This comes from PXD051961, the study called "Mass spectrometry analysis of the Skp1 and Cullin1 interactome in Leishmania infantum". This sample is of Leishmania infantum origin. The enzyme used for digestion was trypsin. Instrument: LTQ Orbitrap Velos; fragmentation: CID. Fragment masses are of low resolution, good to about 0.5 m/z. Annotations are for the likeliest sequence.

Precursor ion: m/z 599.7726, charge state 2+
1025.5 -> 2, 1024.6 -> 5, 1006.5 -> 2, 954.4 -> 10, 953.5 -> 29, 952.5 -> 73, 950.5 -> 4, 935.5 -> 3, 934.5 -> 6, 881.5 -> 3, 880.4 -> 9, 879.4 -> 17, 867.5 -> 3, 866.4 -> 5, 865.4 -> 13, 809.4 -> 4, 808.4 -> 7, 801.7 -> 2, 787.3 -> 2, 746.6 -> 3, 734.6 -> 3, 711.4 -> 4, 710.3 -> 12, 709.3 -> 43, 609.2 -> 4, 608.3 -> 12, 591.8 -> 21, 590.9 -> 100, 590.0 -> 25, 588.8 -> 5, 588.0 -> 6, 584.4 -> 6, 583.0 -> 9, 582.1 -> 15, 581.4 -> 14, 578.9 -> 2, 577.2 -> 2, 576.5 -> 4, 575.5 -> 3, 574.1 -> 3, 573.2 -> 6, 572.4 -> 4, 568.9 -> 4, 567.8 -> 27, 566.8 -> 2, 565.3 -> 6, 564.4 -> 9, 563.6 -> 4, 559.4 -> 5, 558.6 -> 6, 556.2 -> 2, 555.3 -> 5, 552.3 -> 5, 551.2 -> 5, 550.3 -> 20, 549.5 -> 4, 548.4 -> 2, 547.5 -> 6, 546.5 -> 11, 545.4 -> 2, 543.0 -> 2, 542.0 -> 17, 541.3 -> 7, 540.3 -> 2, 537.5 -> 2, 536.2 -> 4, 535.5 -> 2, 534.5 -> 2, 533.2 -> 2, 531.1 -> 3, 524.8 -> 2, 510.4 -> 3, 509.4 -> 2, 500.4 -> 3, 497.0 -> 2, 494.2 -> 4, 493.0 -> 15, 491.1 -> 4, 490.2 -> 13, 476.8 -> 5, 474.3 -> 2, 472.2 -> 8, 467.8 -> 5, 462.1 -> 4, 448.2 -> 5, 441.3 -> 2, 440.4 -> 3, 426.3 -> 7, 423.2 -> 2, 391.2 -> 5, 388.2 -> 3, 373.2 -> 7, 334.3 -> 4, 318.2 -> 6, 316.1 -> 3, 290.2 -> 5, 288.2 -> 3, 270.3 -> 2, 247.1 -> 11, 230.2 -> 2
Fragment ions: 590.9: p-18^2, 952.5: y8, 709.3: y5, 953.5: y8 13C, 550.3: y9^2, 490.2: b5, 865.4: y7, 608.3: y4, 710.3: y5 13C, 247.1: b2, 472.2: b5-18, 808.4: y6, 373.2: b4-18, 573.2: b6-18, 391.2: b4, 866.4: y7 13C, 448.2: y3, 609.2: y4 13C, 809.4: y6 13C, 491.1: b5 13C, 288.2: y2, 316.1: b3-18, 574.1: b6-18 13C
Rank 1: VM[+15.9949]SGVTC[+57.0215]C[+57.0215]LR (99%)
Modified residues: oxidation on M2, carbamidomethylation on C7 and carbamidomethylation on C8
Chemical formula: C46H83N15O16S3
Monoisotopic mass: 1197.5304 Da
Matched intensity: 47%
Backbone bonds with an ion: 8 of 9
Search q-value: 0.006
Precursor neutral mass: 1197.531 Da
Termini: one end was not made by the enzyme
Residues the ladder does not order: L9-R10